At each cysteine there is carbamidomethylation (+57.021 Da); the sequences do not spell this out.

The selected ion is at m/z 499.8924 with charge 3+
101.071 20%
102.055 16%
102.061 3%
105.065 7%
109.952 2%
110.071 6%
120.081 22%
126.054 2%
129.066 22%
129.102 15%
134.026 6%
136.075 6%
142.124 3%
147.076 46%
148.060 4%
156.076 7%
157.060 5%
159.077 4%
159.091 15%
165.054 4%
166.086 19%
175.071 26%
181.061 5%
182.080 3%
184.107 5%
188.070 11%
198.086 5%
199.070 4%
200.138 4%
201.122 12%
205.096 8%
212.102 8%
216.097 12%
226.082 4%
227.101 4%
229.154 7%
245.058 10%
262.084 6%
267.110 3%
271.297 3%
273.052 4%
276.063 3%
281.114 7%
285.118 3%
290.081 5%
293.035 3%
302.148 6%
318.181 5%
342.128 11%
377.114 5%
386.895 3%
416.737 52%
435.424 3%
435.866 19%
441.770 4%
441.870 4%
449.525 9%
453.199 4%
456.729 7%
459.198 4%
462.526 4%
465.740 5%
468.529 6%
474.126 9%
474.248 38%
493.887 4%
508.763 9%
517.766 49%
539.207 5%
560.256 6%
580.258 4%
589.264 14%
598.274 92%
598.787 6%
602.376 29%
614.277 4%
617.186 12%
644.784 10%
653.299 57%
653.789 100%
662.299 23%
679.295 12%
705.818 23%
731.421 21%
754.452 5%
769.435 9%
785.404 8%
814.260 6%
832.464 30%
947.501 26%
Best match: SSQ(deam)CSN(deam)TEKRLW
How sure: likely
Assigned peaks: y10-17^2 653.789 | y10-18^2 653.299 | y6^2 416.737 | y8^2 517.766 | a2 147.076 | y7^2 474.248 | y6 832.464 | y4 602.376 | y7 947.501 | b2 175.071 | y11^2 705.818 | y10^2 662.299 | y5 731.421 | imm. E 102.055 | imm. W 159.091 | y9-17^2 589.264 | y8-18^2 508.763 | y1 205.096 | internal-Q(deam)C-28 262.084 | internal-Q(deam)C 290.081 | y2 318.181 | internal-SQ(deam)C 377.114 | y7-17^2 465.740 | b2-18 157.060 | prec-18^3 493.887 | y10^3 441.870

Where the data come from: Sampled organism(s): Homo sapiens. Recorded for this sample: material: sperm; extract: acid-extracted protamines, gel bands of protamine 1 and 2. Protein digestion was performed with chymotrypsin. Note that the instrument was Orbitrap Fusion Lumos.